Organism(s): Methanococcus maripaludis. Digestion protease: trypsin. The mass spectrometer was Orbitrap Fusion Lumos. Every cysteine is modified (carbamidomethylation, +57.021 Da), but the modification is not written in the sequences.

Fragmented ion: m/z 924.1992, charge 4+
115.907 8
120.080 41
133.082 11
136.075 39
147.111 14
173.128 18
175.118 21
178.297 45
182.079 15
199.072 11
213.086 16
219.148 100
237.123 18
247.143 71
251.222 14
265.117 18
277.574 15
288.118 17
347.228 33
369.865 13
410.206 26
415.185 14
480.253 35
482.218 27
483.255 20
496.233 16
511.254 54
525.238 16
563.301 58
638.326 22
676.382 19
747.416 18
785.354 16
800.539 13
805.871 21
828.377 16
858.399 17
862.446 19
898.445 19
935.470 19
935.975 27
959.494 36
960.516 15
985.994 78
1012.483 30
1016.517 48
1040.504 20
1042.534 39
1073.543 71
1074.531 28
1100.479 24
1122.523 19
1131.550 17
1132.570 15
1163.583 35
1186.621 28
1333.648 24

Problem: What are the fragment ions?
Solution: [(120.080, "Imm-F"), (136.075, "Imm-Y"), (147.111, "y1"), (213.086, "PD internal"), (219.148, "a2"), (237.123, "YT-CO internal"), (247.143, "b2"), (265.117, "YT internal"), (288.118, "SEA internal"), (347.228, "y3"), (410.206, "b3"), (480.253, "y9 2+"), (483.255, "a4"), (511.254, "b4"), (563.301, "y5"), (676.382, "y6"), (747.416, "y7"), (862.446, "y8"), (898.445, "y18-NH3 2+"), (935.470, "y19 2+"), (935.975, "y19 2+ isotope"), (959.494, "y9"), (985.994, "y20 2+"), (1016.517, "y10"), (1042.534, "y21 2+"), (1073.543, "y11"), (1163.583, "y24 2+"), (1186.621, "y12"), (1333.648, "y13")]

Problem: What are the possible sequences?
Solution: FVYTPSDSLSEAAGNAITGASHAIM(ox)IGGPDAISETVK [99%]

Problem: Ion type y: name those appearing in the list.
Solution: y1, y3, y5, y6, y7, y8, y9, y10, y11, y12, y13, y19, y20, y21 and y24.

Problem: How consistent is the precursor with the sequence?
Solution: The expected m/z is 924.2043, making the error -5.5 ppm.